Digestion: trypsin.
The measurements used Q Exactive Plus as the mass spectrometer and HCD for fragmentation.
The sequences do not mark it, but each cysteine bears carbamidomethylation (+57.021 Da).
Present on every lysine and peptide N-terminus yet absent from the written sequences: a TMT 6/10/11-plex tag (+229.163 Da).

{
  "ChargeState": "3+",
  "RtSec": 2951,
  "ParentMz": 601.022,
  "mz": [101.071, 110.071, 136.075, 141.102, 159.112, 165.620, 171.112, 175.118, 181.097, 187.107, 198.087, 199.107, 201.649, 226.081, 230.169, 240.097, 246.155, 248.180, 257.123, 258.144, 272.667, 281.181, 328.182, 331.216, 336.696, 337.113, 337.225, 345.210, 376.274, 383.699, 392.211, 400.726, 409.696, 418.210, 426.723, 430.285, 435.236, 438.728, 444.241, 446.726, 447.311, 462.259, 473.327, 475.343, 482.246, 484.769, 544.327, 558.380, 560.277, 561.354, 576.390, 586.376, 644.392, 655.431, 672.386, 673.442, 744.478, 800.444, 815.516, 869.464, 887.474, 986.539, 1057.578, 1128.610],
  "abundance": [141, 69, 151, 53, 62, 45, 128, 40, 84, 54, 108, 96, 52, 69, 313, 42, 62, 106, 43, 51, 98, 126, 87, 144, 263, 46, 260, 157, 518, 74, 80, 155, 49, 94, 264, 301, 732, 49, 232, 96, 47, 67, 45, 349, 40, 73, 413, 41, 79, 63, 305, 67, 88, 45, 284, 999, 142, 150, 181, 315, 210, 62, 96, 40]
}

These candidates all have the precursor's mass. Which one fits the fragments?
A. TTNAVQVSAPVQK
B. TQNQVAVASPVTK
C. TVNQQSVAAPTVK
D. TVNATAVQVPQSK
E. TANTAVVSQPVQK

TVNQQSVAAPTVK, option C. b and y ions matched to peaks: 2 for A, 7 for B, 16 for C, 4 for D and 2 for E.

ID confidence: 0.99
Fragment assignments: y4 673.442; y1 376.274; b3 544.327; y2 475.343; b6-H2O 869.464; cleaved tag 230.169; y3 576.390; b2 430.285; b4 672.386; y4²⁺ 337.225; b6 887.474; y6 815.516; b5 800.444; b1 331.216; y5 744.478; Imm-Q 101.071; int. VA 171.112; int. PT 199.107; b8 1057.578; a4 644.392; int. PT-H2O 181.097; b7 986.539; int. SV-CO 159.112; int. SV 187.107; int. SVA 258.144; y4-H2O 655.431; int. QQ 257.123; y3-H2O 558.380; b9 1128.610